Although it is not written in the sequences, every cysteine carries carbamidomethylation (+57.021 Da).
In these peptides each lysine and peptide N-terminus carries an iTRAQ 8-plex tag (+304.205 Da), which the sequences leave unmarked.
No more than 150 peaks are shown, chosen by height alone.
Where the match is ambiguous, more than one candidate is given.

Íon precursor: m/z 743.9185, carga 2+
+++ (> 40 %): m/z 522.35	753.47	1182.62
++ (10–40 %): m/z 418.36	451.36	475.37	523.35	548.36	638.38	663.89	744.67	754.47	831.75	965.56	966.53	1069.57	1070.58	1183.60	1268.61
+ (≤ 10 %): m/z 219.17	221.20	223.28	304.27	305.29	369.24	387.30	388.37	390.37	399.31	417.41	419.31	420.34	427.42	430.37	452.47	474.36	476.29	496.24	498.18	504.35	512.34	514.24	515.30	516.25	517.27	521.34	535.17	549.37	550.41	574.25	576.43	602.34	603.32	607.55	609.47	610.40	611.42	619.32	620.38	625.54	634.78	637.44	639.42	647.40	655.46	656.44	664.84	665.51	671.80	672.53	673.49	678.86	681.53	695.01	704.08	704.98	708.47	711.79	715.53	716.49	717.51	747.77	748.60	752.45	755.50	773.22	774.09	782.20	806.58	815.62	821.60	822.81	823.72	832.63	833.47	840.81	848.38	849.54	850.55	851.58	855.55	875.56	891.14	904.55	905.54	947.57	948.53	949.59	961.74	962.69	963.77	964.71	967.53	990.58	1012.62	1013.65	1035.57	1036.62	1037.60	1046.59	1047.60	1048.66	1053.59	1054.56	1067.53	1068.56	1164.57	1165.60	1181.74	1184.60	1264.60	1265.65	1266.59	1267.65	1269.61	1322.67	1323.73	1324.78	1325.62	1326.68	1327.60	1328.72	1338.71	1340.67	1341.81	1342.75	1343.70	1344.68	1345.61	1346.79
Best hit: LGYDPDAK
Confidence in the match: 99%
Calculated mass: 1485.8289 Da
Matched intensity: 53%
Bonds covered: 7 of 7
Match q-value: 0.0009
From protein: WD repeat domain 46 (Wdr46, A0A8J8XQ12)
Position in protein: 569-576
Neutral mass: 1485.822 Da
Labelled peaks: 390.37 a1, 418.36 b1, 419.31 b1 isotope, 451.36 y1, 452.47 y1 isotope, 475.37 b2, 476.29 b2 isotope, 522.35 y2, 523.35 y2 isotope, 610.40 a3, 637.44 y3, 638.38 b3, 639.42 b3 isotope, 716.49 y4-H2O, 753.47 b4, 754.47 b4 isotope, 849.54 y5, 850.55 b5, 947.57 b6-H2O, 965.56 b6, 966.53 b6 isotope, 1012.62 y6, 1013.65 y6 isotope, 1036.62 b7, 1037.60 b7 isotope, 1069.57 y7, 1070.58 y7 isotope

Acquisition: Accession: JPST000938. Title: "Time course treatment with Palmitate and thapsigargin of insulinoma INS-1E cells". Sample: Rattus rattus. Digestion protease: trypsin. Setup: LTQ Orbitrap Velos, CID. Expect fragment mass errors of up to 0.5 m/z.